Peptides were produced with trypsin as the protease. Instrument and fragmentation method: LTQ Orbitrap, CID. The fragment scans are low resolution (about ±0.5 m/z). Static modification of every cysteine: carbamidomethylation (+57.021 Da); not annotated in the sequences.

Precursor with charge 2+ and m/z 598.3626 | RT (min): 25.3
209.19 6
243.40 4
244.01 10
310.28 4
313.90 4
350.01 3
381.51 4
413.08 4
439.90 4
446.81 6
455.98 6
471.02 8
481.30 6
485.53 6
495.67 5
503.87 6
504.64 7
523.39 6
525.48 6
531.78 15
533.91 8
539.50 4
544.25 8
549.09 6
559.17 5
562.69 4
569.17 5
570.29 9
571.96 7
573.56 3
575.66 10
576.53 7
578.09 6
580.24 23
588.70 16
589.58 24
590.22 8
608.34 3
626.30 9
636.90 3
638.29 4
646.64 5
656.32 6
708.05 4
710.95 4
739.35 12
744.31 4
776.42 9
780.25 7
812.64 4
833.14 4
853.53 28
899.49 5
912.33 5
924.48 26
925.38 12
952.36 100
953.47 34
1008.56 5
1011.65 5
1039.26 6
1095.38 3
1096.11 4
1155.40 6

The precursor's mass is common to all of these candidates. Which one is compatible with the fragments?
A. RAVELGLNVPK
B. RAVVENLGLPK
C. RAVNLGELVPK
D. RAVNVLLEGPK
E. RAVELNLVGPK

A = RAVELGLNVPK. How many b and y ions does each candidate match? 11 for A, 4 for B, 6 for C, 5 for D and 7 for E.

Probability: 99%
Peak annotations:
244.01: y2
569.17: b5
570.29: y5
589.58: prec-18^2+
608.34: b6-18
626.30: b6
739.35: b7
853.53: b8
924.48: a9
952.36: b9
953.47: b9 M+1